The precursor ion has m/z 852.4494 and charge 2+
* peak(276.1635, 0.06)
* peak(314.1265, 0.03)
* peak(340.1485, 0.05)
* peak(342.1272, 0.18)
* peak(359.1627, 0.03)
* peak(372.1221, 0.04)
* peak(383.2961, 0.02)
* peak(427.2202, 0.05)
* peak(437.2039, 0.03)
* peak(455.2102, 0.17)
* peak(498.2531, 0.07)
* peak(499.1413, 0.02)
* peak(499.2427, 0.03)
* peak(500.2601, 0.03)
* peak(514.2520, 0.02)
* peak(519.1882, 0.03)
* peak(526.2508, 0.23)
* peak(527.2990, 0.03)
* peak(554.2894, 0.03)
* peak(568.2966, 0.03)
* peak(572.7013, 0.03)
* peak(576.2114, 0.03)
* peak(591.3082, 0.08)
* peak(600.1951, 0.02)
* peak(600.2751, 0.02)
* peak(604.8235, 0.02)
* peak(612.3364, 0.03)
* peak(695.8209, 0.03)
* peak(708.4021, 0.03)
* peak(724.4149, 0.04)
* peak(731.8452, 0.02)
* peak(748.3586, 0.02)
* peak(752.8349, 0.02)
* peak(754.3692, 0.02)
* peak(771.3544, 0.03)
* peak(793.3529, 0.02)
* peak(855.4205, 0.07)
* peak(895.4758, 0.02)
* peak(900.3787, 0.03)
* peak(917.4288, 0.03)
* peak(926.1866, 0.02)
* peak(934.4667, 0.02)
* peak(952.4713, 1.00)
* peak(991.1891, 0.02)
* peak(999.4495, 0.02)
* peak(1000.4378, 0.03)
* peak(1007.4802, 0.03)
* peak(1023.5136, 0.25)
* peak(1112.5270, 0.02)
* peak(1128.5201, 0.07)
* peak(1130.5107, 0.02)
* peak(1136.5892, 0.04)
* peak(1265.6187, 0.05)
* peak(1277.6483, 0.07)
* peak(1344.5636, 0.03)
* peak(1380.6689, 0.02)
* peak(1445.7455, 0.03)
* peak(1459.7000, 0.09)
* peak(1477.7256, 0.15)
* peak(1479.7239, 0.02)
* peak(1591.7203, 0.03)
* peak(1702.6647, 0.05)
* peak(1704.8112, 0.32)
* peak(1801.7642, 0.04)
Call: LIPDELAPTYSLDTR
How sure: near certain, 99%
Next best: -
PTMs: none; Formula: C76H122N18O26; Calculated monoisotopic mass: 1702.8778 Da; Error: +3.8 ppm; Protein's organism: Mus musculus; Neutral mass: 1702.884 Da; Cleavage: one end was not made by the enzyme
Identified fragments:
276.16 → y2
591.31 → y5
754.37 → y6
855.42 → y7
952.47 → y8
1023.51 → y9
1136.59 → y10
1265.62 → y11
1380.67 → y12
1477.73 → y13
568.30 → b5
934.47 → y8-H2O
1459.70 → y13-H2O
342.13 → int. PDE
455.21 → int. IPDE
526.25 → int. PDELA

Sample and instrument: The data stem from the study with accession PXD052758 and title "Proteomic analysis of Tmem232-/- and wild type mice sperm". The sample originates from Mus musculus. Experimental condition: material: sperm from caudal epididymis; time: 8 weeks old; multiplexed genotypes: Tmem232 knockout and wild type. The proteins underwent trypsin digestion. The instrument in this experiment was timsTOF Pro. Processing: isotope clusters collapsed and converted to charge 1; other peaks left as measured.